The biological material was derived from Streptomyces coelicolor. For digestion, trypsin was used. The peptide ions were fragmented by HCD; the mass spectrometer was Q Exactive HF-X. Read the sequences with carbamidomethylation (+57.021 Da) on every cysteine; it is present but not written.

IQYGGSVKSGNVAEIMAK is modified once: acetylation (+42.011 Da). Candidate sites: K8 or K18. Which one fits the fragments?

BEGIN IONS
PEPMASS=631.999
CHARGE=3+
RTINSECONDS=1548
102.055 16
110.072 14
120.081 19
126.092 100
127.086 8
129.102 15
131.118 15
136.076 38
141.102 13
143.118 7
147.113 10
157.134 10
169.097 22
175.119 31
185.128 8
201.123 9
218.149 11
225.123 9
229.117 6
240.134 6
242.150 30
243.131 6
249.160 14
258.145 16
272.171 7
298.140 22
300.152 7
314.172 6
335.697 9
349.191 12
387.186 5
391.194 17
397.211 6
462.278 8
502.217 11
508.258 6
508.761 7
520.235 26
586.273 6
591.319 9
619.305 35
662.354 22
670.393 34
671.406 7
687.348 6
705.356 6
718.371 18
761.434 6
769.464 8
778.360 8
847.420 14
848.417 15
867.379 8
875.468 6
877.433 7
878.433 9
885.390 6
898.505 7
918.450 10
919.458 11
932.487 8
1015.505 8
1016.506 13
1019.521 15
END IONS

Putting the modification on K8 matches y3+ at 349.191, y6+ at 662.354 and b10+ at 1019.521; putting it on K18 does not. The site turns out to be K8: IQYGGSVK[+42.0106]SGNVAEIMAK.

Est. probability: 99%
Interpreted peaks: imm K(ac)-NH3 at 126.092, imm Y at 136.076, b2+ at 242.150, y6+ at 662.354, imm E at 102.055, b10+ at 1019.521, y1-H2O+ at 129.102, y3+ at 349.191, y2+ at 218.149, y1+ at 147.113, b2-NH3+ at 225.123, y2-NH3+ at 201.123, y5+ at 591.319, y9+ at 932.487, y4+ at 462.278, imm K(ac) at 143.118, b7+ at 705.356, y7+ at 761.434, b8+ at 875.468, b7-H2O+ at 687.348, AEI internal at 314.172